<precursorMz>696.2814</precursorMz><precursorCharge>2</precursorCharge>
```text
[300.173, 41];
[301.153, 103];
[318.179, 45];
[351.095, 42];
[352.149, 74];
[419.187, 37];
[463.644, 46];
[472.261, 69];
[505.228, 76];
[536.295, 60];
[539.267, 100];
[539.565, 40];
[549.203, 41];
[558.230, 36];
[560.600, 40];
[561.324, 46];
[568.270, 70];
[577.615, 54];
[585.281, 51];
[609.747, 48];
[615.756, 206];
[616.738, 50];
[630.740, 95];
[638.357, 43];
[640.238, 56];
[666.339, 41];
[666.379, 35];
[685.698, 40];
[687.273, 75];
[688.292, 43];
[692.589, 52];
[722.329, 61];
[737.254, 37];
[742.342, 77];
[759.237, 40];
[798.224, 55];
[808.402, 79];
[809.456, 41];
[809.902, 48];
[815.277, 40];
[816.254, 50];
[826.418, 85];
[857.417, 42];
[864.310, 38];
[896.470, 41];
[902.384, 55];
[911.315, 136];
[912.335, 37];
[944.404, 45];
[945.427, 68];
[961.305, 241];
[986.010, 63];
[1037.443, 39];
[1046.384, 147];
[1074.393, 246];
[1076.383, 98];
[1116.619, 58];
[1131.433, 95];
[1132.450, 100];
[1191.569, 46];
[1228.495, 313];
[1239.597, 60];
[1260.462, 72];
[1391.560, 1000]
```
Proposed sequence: YPGGDC[Carbamidomethyl]SSDIWI with a sodium ion in place of a proton (+21.982 Da) (unlocalised) (0.90)
From protein: Methanethiol oxidase (SELENBP1, Q13228) | Protein positions: 461-472 | Species: Homo sapiens | Measured neutral mass: 1390.548 Da
Peak assignments:
```text
[300.173, 41] y2-H2O;
[301.153, 103] ?;
[318.179, 45] y2;
[351.095, 42] ?;
[352.149, 74] ?;
[419.187, 37] ?;
[463.644, 46] ?;
[472.261, 69] ?;
[505.228, 76] ?;
[536.295, 60] ?;
[539.267, 100] ?;
[539.565, 40] ?;
[549.203, 41] ?;
[558.230, 36] ?;
[560.600, 40] ?;
[561.324, 46] ?;
[568.270, 70] y4;
[577.615, 54] ?;
[585.281, 51] ?;
[609.747, 48] ?;
[615.756, 206] ?;
[616.738, 50] ?;
[630.740, 95] ?;
[638.357, 43] ?;
[640.238, 56] ?;
[666.339, 41] ?;
[666.379, 35] ?;
[685.698, 40] ?;
[687.273, 75] prec-H2O++;
[688.292, 43] ?;
[692.589, 52] ?;
[722.329, 61] ?;
[737.254, 37] b7;
[742.342, 77] y6;
[759.237, 40] ?;
[798.224, 55] ?;
[808.402, 79] ?;
[809.456, 41] ?;
[809.902, 48] ?;
[815.277, 40] ?;
[816.254, 50] ?;
[826.418, 85] ?;
[857.417, 42] ?;
[864.310, 38] ?;
[896.470, 41] ?;
[902.384, 55] y7;
[911.315, 136] ?;
[912.335, 37] ?;
[944.404, 45] ?;
[945.427, 68] ?;
[961.305, 241] b9;
[986.010, 63] ?;
[1037.443, 39] ?;
[1046.384, 147] a10;
[1074.393, 246] b10;
[1076.383, 98] ?;
[1116.619, 58] ?;
[1131.433, 95] y10;
[1132.450, 100] ?;
[1191.569, 46] ?;
[1228.495, 313] y11;
[1239.597, 60] ?;
[1260.462, 72] b11;
[1391.560, 1000] prec
```

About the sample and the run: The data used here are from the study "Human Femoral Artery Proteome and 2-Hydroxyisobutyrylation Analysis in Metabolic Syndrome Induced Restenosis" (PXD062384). Taxonomy: Homo sapiens. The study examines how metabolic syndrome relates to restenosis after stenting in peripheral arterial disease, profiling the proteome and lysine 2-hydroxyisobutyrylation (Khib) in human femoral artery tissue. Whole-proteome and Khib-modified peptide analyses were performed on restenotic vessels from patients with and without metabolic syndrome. The proteins underwent trypsin digestion. Spectrometer: timsTOF Pro. The peak lists were processed by MaxQuant, which moves fragments of known charge to their 1+ m/z.